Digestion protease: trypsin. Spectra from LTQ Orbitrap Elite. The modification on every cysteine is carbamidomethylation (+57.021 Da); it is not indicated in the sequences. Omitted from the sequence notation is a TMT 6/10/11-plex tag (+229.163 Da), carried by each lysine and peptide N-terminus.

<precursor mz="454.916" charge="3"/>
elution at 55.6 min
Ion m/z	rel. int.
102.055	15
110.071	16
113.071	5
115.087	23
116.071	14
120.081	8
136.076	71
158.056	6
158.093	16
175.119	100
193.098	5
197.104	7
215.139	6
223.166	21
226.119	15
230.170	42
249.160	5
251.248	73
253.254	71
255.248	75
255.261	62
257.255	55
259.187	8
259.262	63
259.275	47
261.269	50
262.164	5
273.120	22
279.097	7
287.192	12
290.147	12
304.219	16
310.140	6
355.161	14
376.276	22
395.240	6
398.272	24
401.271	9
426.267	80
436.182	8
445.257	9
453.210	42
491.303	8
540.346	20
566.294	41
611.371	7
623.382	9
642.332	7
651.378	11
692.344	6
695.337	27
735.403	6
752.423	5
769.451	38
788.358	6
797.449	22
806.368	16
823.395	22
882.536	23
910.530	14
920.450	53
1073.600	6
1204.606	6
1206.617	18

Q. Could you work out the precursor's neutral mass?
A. Computed: 1361.726 Da. Method: (m/z − 1.00728) × 3.

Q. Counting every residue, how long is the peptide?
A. 9 residues long.

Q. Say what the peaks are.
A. 175.119: y1 | 290.147: y2 | 453.210: y3 | 566.294: y4 | 695.337: y5 | 823.395: y6 | 920.450: y7 | 287.192: b1 | 540.346: b3 | 797.449: b5 | 910.530: b6 | 1073.600: b7 | 158.093: y1-NH3 | 273.120: y2-NH3 | 436.182: y3-NH3 | 806.368: y6-NH3 | 426.267: b2-NH3 | 262.164: b3-NH3²⁺ | 651.378: b4-NH3 | 769.451: a5 | 882.536: a6 | 355.161: internal PQE | 102.055: imm. E | 136.076: imm. Y | 230.170: intact tag

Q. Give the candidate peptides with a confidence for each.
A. GRPQELYDR (99%)

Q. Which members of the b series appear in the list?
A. b1, b3, b5, b6 and b7.

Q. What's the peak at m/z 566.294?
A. Peak at m/z 566.294, assigned y4: the last 4 residues (LYDR), charge 1+.